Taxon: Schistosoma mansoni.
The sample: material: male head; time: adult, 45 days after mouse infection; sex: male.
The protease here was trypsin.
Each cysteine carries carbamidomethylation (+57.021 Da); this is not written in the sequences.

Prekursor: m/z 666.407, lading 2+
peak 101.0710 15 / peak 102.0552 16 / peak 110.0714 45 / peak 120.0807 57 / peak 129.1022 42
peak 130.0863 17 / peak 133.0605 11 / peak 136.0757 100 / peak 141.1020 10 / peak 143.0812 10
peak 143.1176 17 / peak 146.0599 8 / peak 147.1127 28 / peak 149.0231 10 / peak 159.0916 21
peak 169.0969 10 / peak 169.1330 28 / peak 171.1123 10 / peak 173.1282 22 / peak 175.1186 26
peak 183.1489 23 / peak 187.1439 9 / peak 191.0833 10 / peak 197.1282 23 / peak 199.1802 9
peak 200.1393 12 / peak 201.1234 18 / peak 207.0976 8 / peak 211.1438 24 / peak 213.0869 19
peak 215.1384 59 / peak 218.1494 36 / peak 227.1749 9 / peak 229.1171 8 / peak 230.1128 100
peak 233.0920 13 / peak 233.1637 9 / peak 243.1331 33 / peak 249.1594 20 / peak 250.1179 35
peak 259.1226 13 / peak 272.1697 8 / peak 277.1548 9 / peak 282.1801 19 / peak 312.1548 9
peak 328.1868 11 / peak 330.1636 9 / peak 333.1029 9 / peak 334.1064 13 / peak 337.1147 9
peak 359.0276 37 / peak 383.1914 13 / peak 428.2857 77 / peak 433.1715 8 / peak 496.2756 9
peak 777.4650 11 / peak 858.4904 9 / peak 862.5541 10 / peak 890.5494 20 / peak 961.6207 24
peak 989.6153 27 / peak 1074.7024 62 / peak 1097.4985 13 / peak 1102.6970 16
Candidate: DIVRPLPVVLPN [99%]
Molecular formula: C62H106N16O16
Calculated mass: 1330.7973 Da
Intensity explained: 23%
Bond coverage: 6 of 11
Neutral mass: 1330.799 Da
What each peak is:
peak 101.0710 15 unknown / peak 102.0552 16 unknown / peak 110.0714 45 unknown / peak 120.0807 57 unknown / peak 129.1022 42 unknown
peak 130.0863 17 unknown / peak 133.0605 11 y1 / peak 136.0757 100 unknown / peak 141.1020 10 unknown / peak 143.0812 10 unknown
peak 143.1176 17 unknown / peak 146.0599 8 unknown / peak 147.1127 28 unknown / peak 149.0231 10 unknown / peak 159.0916 21 unknown
peak 169.0969 10 unknown / peak 169.1330 28 unknown / peak 171.1123 10 unknown / peak 173.1282 22 unknown / peak 175.1186 26 unknown
peak 183.1489 23 unknown / peak 187.1439 9 unknown / peak 191.0833 10 unknown / peak 197.1282 23 unknown / peak 199.1802 9 unknown
peak 200.1393 12 unknown / peak 201.1234 18 a2 / peak 207.0976 8 unknown / peak 211.1438 24 unknown / peak 213.0869 19 y2-NH3
peak 215.1384 59 unknown / peak 218.1494 36 unknown / peak 227.1749 9 unknown / peak 229.1171 8 b2 / peak 230.1128 100 y2
peak 233.0920 13 unknown / peak 233.1637 9 unknown / peak 243.1331 33 unknown / peak 249.1594 20 unknown / peak 250.1179 35 unknown
peak 259.1226 13 unknown / peak 272.1697 8 unknown / peak 277.1548 9 unknown / peak 282.1801 19 unknown / peak 312.1548 9 unknown
peak 328.1868 11 b3 / peak 330.1636 9 unknown / peak 333.1029 9 unknown / peak 334.1064 13 unknown / peak 337.1147 9 unknown
peak 359.0276 37 unknown / peak 383.1914 13 unknown / peak 428.2857 77 unknown / peak 433.1715 8 unknown / peak 496.2756 9 unknown
peak 777.4650 11 unknown / peak 858.4904 9 unknown / peak 862.5541 10 a8 / peak 890.5494 20 b8 / peak 961.6207 24 a9
peak 989.6153 27 b9 / peak 1074.7024 62 a10 / peak 1097.4985 13 unknown / peak 1102.6970 16 b10